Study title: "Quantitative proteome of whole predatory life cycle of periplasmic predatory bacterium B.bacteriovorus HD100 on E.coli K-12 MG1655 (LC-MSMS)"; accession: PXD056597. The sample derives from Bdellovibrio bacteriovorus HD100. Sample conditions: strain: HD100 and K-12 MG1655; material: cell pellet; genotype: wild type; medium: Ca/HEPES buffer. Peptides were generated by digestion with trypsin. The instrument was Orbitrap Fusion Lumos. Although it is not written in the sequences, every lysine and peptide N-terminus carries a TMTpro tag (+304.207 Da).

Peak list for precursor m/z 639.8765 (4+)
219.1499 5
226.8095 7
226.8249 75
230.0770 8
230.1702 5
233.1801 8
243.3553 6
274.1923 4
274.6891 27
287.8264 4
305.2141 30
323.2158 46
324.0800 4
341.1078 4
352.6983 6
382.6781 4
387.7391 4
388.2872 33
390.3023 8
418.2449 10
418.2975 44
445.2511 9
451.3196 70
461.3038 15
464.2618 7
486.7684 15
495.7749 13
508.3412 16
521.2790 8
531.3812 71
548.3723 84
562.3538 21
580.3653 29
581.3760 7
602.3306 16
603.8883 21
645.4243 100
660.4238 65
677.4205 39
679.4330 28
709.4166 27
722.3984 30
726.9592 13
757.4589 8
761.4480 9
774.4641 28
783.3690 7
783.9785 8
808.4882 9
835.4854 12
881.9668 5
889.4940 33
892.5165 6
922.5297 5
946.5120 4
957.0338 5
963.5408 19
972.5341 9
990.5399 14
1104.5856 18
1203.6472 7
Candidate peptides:
  LLENDTNVFKEPPK: confident
Elemental formula: C98[13C]21H193N21[15N]6O33 | Calculated mass: 2555.4781 Da | Precursor mass error: -0.5 ppm | Share of listed intensity explained: 64% | Protein's organism: Bdellovibrio bacteriovorus | Order taken from the database: none
Peak labels:
219.1499 5 ?
226.8095 7 ?
226.8249 75 ?
230.0770 8 internal ND
230.1702 5 ?
233.1801 8 ?
243.3553 6 ?
274.1923 4 ?
274.6891 27 y2^2
287.8264 4 ?
305.2141 30 whole tag
323.2158 46 y3^2
324.0800 4 ?
341.1078 4 ?
352.6983 6 ?
382.6781 4 ?
387.7391 4 y4^2
388.2872 33 ?
390.3023 8 a1
418.2449 10 ?
418.2975 44 b1
445.2511 9 ?
451.3196 70 y1
461.3038 15 ?
464.2618 7 ?
486.7684 15 ?
495.7749 13 ?
508.3412 16 ?
521.2790 8 ?
531.3812 71 b2
548.3723 84 y2
562.3538 21 internal KE
580.3653 29 ?
581.3760 7 ?
602.3306 16 ?
603.8883 21 y5^2
645.4243 100 y3
660.4238 65 b3
677.4205 39 y6^2
679.4330 28 ?
709.4166 27 internal FKE
722.3984 30 ?
726.9592 13 y7^2
757.4589 8 ?
761.4480 9 ?
774.4641 28 b4
783.3690 7 ?
783.9785 8 y8^2
808.4882 9 internal VFKE
835.4854 12 ?
881.9668 5 ?
889.4940 33 b5
892.5165 6 ?
922.5297 5 ?
946.5120 4 ?
957.0338 5 ?
963.5408 19 ?
972.5341 9 b6-18
990.5399 14 b6
1104.5856 18 b7
1203.6472 7 b8
Probable second peptide in the scan: TTASGLQYIVEK, charge 3, m/z 640.04; its peaks: y2 580.3653, y3 679.4330, b5 722.3984, b6 835.4854, b7 963.5408